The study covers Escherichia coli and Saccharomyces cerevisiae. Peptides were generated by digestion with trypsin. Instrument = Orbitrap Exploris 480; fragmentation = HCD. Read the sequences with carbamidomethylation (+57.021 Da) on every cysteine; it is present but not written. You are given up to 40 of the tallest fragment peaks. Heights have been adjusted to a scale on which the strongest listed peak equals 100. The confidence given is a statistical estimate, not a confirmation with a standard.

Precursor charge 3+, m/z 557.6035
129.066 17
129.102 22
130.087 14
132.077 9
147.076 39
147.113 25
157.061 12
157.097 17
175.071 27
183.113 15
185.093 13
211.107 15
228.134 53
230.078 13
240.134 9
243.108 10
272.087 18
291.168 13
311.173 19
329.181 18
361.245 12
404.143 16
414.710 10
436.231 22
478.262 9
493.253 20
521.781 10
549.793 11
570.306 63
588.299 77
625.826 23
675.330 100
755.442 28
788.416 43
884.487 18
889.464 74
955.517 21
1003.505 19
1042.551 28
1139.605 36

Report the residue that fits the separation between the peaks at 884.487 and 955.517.
Delta = 71.030; match: alanine (A) (residue mass 71.037).

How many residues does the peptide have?
Length: 16 residues.

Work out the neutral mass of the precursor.
The m/z less the proton mass (1.00728), all multiplied by 3, is 1669.789 Da.

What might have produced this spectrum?
SSDNQPSAEGSHLTLK (0.99)

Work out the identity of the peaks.
ion	m/z
y1+	147.11
y3+	361.25
y7+	755.44
y8+	884.49
y9+	955.52
y9++	478.26
y10+	1042.55
y10++	521.78
y11+	1139.61
y11++	570.31
b2+	175.07
b4+	404.14
y1-H2O+	129.10
y1-NH3+	130.09
y12-NH3++	625.83
b2-H2O+	157.06
b3-H2O+	272.09
a2+	147.08

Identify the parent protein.
Melibiose permease (melB, P02921, Escherichia coli), residues 206 to 221.

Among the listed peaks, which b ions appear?
b2 and b4.

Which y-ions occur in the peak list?
y1, y3, y7, y8, y9, y10 and y11.

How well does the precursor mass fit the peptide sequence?
Calculation gives m/z 557.6042, hence an error of -1.2 ppm.